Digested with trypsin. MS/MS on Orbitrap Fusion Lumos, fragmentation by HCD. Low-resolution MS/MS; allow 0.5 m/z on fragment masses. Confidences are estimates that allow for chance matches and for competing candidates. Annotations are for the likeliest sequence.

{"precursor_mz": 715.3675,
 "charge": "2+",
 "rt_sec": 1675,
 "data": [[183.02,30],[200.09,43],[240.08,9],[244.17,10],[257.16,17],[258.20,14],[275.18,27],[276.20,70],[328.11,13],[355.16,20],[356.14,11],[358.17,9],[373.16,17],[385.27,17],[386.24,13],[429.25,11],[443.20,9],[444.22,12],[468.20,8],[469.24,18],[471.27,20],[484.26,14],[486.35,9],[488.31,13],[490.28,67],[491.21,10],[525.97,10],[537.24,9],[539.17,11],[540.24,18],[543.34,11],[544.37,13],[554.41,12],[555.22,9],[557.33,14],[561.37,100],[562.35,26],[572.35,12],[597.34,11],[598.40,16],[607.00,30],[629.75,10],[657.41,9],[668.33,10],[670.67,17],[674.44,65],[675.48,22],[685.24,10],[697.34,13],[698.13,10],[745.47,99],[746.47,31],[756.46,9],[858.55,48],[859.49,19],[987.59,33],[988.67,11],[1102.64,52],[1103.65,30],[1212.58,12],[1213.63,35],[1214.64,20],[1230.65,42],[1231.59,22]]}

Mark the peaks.
275.18 y2 +QK; 490.28 y4 +SQ; 561.37 y5 +A; 674.44 y6 +I; 745.47 y7 +A; 858.55 y8 +L; 987.59 y9 +E; 1102.64 y10 +D; 1230.65 y11 +Q; 200.09 b2 +AQ; 328.11 b3 +Q; 443.20 b4 +D; 572.35 b5 +E; 685.24 b6 +L; 756.46 b7 +A; 257.16 y2-H2O; 385.27 y3-H2O; 543.34 y5-H2O; 1213.63 y11-NH3; 183.02 b2-NH3; 668.33 b6-NH3; 544.37 a5 or y5-NH3; 657.41 y6-NH3 or a6; 491.21 y4 13C; 562.35 y5 13C; 675.48 y6 13C; 746.47 y7 13C; 859.49 y8 13C; 988.67 y9 13C; 1103.65 y10 13C; 1214.64 y11-NH3 13C; 1231.59 y11 13C

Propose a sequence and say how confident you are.
AQQDELAIASQQK 99%